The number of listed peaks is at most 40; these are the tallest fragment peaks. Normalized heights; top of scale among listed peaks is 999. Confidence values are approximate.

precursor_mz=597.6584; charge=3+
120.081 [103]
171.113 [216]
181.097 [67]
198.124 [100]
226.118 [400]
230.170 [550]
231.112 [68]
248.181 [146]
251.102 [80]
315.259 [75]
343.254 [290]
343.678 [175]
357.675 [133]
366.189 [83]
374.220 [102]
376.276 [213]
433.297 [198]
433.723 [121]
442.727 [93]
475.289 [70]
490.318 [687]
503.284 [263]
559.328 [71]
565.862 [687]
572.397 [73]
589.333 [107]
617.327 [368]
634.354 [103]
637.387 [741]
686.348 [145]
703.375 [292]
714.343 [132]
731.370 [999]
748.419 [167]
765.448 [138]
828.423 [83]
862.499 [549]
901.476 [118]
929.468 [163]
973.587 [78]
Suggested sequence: (+229.16)-LC(+57.02)NNPTPQFGGK(+229.16) (99%)
Modified residues: a TMT 6/10/11-plex tag on the N-terminus, carbamidomethylation on C2 and a TMT 6/10/11-plex tag on K12
Calculated mass: 1789.9551 Da
Backbone bonds with an ion: 11 of 11
Taxon: Homo sapiens
Peak identities: immonium F (120.081), int(PQ-CO) (198.124), int(PQ) (226.118), cleaved tag (230.170), a1 (315.259), b1 (343.254), y1 (376.276), y2 (433.297), a2 (475.289), y3 (490.318), b2 (503.284), a3 (589.333), b3 (617.327), y4 (637.387), a4 (703.375), b4-NH3 (714.343), b4 (731.370), y5-NH3 (748.419), y5 (765.448), b5 (828.423), y6 (862.499), a6 (901.476), b6 (929.468)

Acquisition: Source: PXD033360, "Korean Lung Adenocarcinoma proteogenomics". The sample was obtained from Homo sapiens. Recorded for this sample: material: lung tissue; clinical group: never-smoker lung adenocarcinoma without EGFR or ALK alteration; extract: tryptic peptides, high-pH reversed-phase fraction, global proteome; fraction: 12. Digestion enzyme: trypsin. For these measurements the instrument was Q Exactive and fragmentation was done by HCD.